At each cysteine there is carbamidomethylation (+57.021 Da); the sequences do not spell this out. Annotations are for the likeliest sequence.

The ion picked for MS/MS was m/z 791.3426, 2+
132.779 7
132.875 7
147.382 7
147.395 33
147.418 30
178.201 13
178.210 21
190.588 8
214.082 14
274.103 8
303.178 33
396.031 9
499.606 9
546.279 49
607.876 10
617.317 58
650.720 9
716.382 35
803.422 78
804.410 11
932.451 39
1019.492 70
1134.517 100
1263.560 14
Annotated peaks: y3 at 303.178, y5 at 546.279, y6 at 617.317, y7 at 716.382, y8 at 803.422, y9 at 932.451, y10 at 1019.492, y11 at 1134.517, y12 at 1263.560, b3-H2O at 214.082, int GSE at 274.103
Proposed peptides: {"SSGSEDSESVAGWAGR": "confident, 99%"}
Formula: C63H96N20O28; Intensity explained: 74%; Bond coverage: 9 of 15; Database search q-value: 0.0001

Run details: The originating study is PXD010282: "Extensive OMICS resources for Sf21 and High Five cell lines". The study covers Spodoptera frugiperda and Trichoplusia ni. Sample conditions: strain: High Five; material: cells; extract: tryptic peptides, high pH reversed-phase prefractionated; method: MaxQuant Andromeda peak list, HCD FTMS. The digesting enzyme was trypsin. Fragment peaks have been charge-reduced to 1+ wherever their charge could be determined.